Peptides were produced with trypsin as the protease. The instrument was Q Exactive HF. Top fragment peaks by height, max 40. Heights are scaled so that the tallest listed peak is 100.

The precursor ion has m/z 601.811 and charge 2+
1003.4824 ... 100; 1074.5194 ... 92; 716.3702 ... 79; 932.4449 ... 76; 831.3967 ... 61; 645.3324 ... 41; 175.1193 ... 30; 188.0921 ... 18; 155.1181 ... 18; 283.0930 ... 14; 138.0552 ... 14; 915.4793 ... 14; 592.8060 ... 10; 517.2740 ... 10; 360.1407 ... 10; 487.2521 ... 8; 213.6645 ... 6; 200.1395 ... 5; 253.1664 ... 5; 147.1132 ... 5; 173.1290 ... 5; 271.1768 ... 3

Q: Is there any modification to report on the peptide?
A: Negative.

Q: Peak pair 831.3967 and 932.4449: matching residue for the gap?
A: The two peaks differ by 101.0482; this matches threonine (T), residue mass 101.0477.

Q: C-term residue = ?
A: R, that is, arginine.

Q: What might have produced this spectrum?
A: KAATDAGAAAAER (almost certain)

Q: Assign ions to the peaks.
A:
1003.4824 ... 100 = y11+; 1074.5194 ... 92 = y12+; 716.3702 ... 79 = y8+; 932.4449 ... 76 = y10+; 831.3967 ... 61 = y9+; 645.3324 ... 41 = y7+; 175.1193 ... 30 = y1+; 188.0921 ... 18 = ?; 155.1181 ... 18 = ?; 283.0930 ... 14 = ?; 138.0552 ... 14 = ?; 915.4793 ... 14 = ?; 592.8060 ... 10 = precursor-H2O++; 517.2740 ... 10 = y5+; 360.1407 ... 10 = ?; 487.2521 ... 8 = b5+; 213.6645 ... 6 = ?; 200.1395 ... 5 = b2+; 253.1664 ... 5 = b3-H2O+; 147.1132 ... 5 = ?; 173.1290 ... 5 = ?; 271.1768 ... 3 = b3+

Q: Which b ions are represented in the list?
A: b2, b3 and b5.